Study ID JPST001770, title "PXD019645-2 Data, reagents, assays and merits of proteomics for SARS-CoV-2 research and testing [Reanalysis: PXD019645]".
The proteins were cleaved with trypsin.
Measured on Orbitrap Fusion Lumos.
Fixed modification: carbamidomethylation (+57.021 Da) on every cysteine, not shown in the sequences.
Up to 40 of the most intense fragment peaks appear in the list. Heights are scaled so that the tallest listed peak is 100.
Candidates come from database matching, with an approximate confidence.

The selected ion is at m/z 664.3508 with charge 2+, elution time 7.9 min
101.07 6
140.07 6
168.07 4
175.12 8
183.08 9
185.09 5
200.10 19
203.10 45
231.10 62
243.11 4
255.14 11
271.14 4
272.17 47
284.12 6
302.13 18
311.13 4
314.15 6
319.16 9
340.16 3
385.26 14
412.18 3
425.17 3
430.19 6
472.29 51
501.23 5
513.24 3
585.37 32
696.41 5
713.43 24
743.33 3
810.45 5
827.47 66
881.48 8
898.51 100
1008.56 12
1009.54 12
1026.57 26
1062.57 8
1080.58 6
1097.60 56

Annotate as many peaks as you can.
898.51 [y8], 827.47 [y7], 231.10 [b2], 1097.60 [y10], 472.29 [y4], 272.17 [y2], 203.10 [a2], 585.37 [y5], 1026.57 [y9], 713.43 [y6], 200.10 [internal AQ], 302.13 [b3], 385.26 [y3], 1009.54 [y9-NH3], 1008.56 [y9-H2O], 255.14 [y2-NH3], 175.12 [y1], 881.48 [y8-NH3], 284.12 [b3-H2O], 430.19 [b4], 101.07 [Imm-Q], 314.15 [internal QAN], 1080.58 [y10-NH3], 810.45 [y7-NH3], 501.23 [b5], 696.41 [y6-NH3], 271.14 [internal AQA], 243.11 [internal NQ], 743.33 [b7], 412.18 [b4-H2O]

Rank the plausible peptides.
  TEAQANQISLPR [99%]

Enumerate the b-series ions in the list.
b2, b3, b4, b5 and b7.

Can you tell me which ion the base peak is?
At m/z 898.51 the ion is y8, which denotes the last 8 residues (ANQISLPR), charge 1+.

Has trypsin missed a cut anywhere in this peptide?
No, none.